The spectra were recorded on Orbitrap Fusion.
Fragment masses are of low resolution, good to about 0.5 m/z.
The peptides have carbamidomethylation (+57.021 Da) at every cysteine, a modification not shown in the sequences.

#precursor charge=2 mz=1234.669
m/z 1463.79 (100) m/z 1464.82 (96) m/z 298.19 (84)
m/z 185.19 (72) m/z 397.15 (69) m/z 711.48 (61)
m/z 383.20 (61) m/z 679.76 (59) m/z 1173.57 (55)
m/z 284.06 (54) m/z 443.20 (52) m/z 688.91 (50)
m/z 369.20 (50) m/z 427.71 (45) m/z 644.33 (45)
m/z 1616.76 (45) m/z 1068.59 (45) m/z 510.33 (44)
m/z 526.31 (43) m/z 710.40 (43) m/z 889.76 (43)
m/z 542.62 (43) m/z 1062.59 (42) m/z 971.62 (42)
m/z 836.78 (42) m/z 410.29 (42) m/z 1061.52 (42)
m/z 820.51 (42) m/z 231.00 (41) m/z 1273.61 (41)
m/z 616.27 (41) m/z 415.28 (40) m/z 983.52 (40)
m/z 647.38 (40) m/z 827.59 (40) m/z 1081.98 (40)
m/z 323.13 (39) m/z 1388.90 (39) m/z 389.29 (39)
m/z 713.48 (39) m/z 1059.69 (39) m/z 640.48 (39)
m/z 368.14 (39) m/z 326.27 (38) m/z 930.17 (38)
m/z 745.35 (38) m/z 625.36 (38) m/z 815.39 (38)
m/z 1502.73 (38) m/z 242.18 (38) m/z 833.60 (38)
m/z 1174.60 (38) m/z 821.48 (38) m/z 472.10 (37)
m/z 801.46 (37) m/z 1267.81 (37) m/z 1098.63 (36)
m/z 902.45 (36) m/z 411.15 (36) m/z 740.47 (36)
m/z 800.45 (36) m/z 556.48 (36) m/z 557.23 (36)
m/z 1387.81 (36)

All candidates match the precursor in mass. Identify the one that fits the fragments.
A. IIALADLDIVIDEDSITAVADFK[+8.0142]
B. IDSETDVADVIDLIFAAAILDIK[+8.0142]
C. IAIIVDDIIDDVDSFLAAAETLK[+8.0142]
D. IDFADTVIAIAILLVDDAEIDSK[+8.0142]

The answer is IAIIVDDIIDDVDSFLAAAETLK[+8.0142], option C.

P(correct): 0.99
Explained peaks: 298.19 = b3; 185.19 = b2; 711.48 = y7; 1173.57 = y11; 369.20 = y3; 510.33 = b5; 971.62 = y9; 640.48 = y6; 625.36 = b6; 1502.73 = y14; 1174.60 = y11 isotope; 740.47 = b7; 1387.81 = y13